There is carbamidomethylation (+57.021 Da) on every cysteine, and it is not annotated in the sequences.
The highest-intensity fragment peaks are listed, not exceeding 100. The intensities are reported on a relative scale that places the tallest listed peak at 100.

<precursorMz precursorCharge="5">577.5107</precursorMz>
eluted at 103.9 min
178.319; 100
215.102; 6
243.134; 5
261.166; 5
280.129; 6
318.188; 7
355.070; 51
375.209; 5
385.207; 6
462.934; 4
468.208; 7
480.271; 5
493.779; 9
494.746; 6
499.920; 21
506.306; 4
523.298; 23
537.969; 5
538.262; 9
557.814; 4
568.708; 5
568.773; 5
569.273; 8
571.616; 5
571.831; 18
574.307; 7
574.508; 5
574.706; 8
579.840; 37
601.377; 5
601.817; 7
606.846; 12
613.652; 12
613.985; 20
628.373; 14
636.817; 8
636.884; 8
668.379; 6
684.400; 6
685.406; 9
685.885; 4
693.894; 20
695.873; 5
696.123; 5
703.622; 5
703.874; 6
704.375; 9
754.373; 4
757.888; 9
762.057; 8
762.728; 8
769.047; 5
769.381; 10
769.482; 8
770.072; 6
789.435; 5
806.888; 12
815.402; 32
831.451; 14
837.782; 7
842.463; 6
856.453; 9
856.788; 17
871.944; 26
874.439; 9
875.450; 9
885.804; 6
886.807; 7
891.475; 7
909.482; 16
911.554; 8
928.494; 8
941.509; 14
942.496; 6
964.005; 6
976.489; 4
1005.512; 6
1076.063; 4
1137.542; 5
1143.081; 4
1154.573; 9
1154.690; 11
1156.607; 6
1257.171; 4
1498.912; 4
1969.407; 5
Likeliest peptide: SRGGLLTFHDTSPQDLIARPLAQYAR (prob. 99%)
Modified residues: none
Elemental formula: C127H203N39O38
Mass error: +0.7 ppm
Bond coverage: 15 of 25
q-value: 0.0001
Measured neutral mass: 2882.517 Da
Order not fixed by the main ion series: S1-R2, T7-H9, D10-T11, P13-Q14, R19-Q23
Peak labels: 579.840: y10^2+, 815.402: c15^2+, 871.944: c16^2+, 523.298: y9^2+, 499.920: b14^3+, 613.985: b17^3+ 13C, 693.894: y12^2+, 571.831: z10^2+, 856.788: z23^3+ 13C, 909.482: c25^3+, 831.451: c23^3+, 628.373: z11^2+, 613.652: b17^3+, 806.888: b15^2+, 493.779: c9^2+, 538.262: b15^3+, 757.888: c14^2+, 856.453: z23^3+, 704.375: y6-17, 928.494: c17^2+, 762.057: z20^3+, 636.817: b12^2+, 601.817: c11^2+, 318.188: c3, 885.804: c24^3+, 964.005: c18^2+, 601.377: c6, 375.209: c4, 537.969: y14^3+, 261.166: c2, 462.934: y12^3+, 685.885: z12^2+

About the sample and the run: Experimental condition: organism: Homo sapiens; method: Orbitrap Fusion Lumos, trypsin digest, EThcD. The protease used was trypsin. The technique used to fragment the peptides was EThcD.